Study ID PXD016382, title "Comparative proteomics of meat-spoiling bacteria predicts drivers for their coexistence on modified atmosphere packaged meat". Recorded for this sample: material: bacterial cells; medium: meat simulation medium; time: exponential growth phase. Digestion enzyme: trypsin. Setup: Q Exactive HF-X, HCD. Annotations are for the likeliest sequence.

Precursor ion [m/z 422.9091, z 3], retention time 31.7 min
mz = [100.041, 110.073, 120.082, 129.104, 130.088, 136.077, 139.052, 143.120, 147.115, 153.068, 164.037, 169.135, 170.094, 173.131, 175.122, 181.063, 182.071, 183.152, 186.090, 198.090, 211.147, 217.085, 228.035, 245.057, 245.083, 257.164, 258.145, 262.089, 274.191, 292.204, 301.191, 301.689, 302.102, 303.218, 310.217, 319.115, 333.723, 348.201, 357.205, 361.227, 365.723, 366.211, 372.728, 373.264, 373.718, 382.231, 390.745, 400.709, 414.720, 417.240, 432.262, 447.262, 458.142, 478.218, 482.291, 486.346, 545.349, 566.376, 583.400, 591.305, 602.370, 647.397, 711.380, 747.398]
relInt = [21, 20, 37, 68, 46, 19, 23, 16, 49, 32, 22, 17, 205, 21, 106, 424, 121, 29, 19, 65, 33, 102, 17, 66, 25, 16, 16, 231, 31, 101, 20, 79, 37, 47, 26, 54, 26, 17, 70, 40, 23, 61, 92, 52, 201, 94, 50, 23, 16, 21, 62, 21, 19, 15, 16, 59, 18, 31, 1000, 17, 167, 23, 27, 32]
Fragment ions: y1 175.122; Imm-H 110.073; y4 482.291
Best hit: TTGQLNAVHVAR (prob. 0.55)
Neutral mass: 1265.705 Da